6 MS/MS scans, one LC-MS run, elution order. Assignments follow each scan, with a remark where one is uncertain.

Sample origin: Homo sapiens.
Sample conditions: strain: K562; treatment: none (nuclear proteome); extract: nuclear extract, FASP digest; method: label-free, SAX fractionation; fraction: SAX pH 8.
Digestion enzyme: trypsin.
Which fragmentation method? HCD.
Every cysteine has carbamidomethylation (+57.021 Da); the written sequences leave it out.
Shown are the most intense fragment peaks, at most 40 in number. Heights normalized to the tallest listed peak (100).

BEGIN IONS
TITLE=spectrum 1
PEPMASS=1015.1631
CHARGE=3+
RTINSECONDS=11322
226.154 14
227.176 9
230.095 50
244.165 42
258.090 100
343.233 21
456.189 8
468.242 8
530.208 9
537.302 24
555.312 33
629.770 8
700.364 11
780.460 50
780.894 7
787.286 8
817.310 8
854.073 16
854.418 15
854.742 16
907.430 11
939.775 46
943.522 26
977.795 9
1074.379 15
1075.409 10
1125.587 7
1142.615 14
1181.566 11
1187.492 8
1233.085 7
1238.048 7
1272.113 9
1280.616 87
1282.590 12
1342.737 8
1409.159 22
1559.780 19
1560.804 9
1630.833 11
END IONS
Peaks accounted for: y2-H2O 226.154; b2 227.176; internal-PC-CO 230.095; y2 244.165; internal-PC 258.090; y3 343.233; internal-PCPT 456.189; internal-PTSED 530.208; y5-H2O 537.302; y5 555.312; y7 780.460; y26+++ 939.775; y8 943.522; y10-NH3 1125.587; y10 1142.615; y22++ 1181.566; y24-NH3++ 1272.113; y24++ 1280.616; y12 1342.737; y26++ 1409.159; y14 1559.780; y15 1630.833
Best candidate: ILPCPTSEDTADLAGCSLQAYPKPDVPK
Confidence in the match: good, 90%
Runners-up: -
Modified residues: only the fixed ones
Species: Homo sapiens

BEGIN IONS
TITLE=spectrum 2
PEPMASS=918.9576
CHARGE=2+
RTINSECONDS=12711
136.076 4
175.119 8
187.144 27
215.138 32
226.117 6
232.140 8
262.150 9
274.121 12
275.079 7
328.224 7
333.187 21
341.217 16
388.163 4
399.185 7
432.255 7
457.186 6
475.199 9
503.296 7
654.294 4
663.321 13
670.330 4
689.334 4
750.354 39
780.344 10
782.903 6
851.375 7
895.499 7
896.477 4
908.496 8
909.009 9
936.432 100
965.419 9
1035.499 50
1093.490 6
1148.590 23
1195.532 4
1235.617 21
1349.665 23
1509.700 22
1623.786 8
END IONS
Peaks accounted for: y1 175.119; a2 187.144; b2 215.138; y2 232.140; internal-LC 274.121; internal-CN 275.079; b3 328.224; y3 333.187; internal-LCN 388.163; y4 432.255; internal-LCNS 475.199; y5 503.296; y6 663.321; b6 689.334; y7 750.354; y8 936.432; y9 1035.499; y10 1148.590; y11 1235.617; y12 1349.665; y13 1509.700
Best candidate: TILCNSLVWSCAVTGR
Confidence in the match: firm, 99%
Runners-up: -
Modified residues: only the fixed ones
Species: Homo sapiens

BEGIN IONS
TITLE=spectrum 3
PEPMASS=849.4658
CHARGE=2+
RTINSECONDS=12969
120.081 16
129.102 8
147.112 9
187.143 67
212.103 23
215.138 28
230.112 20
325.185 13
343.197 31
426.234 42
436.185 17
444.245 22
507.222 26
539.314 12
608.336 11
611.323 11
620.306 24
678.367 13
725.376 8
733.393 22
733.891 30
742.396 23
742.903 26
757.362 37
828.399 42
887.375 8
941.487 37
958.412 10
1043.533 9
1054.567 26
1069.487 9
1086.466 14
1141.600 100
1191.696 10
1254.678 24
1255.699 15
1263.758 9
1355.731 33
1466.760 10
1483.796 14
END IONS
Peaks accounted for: y1-H2O 129.102; y1 147.112; a2 187.143; internal-QT-H2O 212.103; b2 215.138; internal-QT 230.112; b3-H2O 325.185; b3 343.197; b4-H2O 426.234; y3 436.185; b4 444.245; y4 507.222; b5-H2O 539.314; y5 620.306; y12++ 678.367; y13-H2O++ 733.393; y13-NH3++ 733.891; y13++ 742.396; y13++ 13C 742.903; y6 757.362; y7 828.399; y8 941.487; y9 1054.567; y10 1141.600; b11 1191.696; y11 1254.678; y12 1355.731; y13-NH3 1466.760; y13 1483.796
Best candidate: TIQTISLLAHLACEK
Confidence in the match: firm, 99%
Runners-up: -
Modified residues: only the fixed ones
Species: Homo sapiens

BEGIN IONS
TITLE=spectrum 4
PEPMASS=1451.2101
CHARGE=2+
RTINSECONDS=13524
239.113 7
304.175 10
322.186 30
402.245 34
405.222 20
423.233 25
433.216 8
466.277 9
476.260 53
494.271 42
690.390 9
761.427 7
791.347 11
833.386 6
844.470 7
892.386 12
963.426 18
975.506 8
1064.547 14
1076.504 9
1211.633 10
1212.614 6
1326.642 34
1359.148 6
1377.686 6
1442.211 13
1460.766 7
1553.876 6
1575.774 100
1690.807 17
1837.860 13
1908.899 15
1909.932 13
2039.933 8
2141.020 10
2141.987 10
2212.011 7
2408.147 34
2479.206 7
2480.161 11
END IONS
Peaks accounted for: internal-HT 239.113; b3-H2O 304.175; b3 322.186; y4 402.245; b4-H2O 405.222; b4 423.233; a5 466.277; b5-H2O 476.260; b5 494.271; b7 690.390; b8 761.427; y8 791.347; b9-H2O 844.470; y9 892.386; y10 963.426; b10-H2O 975.506; b11 1064.547; y11 1076.504; b12 1211.633; b13 1326.642; y27++ 1359.148; y14 1377.686; parent-H2O++ 1442.211; y16 1575.774; y17 1690.807; y18 1837.860; y19 1908.899; y20 2039.933; y21 2141.020; y22 2212.011; y24 2408.147; y25 2479.206
Best candidate: AIHTAPVATMAFDPTSTLLATGGCDGAVR
Confidence in the match: firm, 99%
Runners-up: -
Modified residues: only the fixed ones
Species: Homo sapiens

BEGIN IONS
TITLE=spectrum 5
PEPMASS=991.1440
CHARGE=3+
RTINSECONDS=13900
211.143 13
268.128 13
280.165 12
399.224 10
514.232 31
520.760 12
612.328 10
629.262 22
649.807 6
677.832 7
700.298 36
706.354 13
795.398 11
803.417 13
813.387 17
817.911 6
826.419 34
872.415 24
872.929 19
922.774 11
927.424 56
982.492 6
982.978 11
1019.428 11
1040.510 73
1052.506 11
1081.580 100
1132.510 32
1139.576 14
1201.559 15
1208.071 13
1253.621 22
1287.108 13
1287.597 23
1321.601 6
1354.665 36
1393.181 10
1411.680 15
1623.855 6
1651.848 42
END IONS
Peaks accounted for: internal-PI 211.143; b3-H2O 268.128; b4 399.224; y4 514.232; y9++ 520.760; y5 629.262; y12++ 677.832; y6 700.298; y7 813.387; y15-NH3++ 817.911; y15++ 826.419; y8 927.424; y9 1040.510; y10 1139.576; y22++ 1208.071; y11 1253.621; y24++ 1287.108; y12 1354.665; y15 1651.848
Best candidate: STPIGTSCQGAM(ox)LPSITNVINLADSHDR
Confidence in the match: good, 90%
Runners-up: -
Modified residues: oxidation on M12
Species: Homo sapiens

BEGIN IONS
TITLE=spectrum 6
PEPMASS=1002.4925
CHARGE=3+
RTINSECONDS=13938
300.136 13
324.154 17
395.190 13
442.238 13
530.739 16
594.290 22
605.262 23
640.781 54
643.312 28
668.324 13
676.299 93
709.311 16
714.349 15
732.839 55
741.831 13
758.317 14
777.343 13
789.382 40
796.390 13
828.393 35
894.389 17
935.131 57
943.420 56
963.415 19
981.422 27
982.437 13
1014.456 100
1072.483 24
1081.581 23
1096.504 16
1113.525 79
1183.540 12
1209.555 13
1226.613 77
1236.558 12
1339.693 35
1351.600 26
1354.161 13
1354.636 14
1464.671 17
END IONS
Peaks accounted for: internal-PMA 300.136; internal-PPE 324.154; internal-PPEA 395.190; y4 442.238; internal-PPEAAQ 594.290; y7 643.312; b7 668.324; y8 714.349; b8 796.390; y9 828.393; b9-NH3 894.389; y29+++ 935.131; y10 943.420; y11 1014.456; y12 1113.525; y13 1226.613; y14 1339.693
Best candidate: TTPPEAAQN(deam)GQSPMAALILVADNAGGSHASK
Confidence in the match: fair, 70%
Runners-up: TTPPEAAQNGQ(deam)SPMAALILVADNAGGSHASK - speculative, 15%; TTPPEAAQ(deam)NGQSPMAALILVADNAGGSHASK - speculative, 5%
Positional isomers that this scan does not fully resolve.
Species: Homo sapiens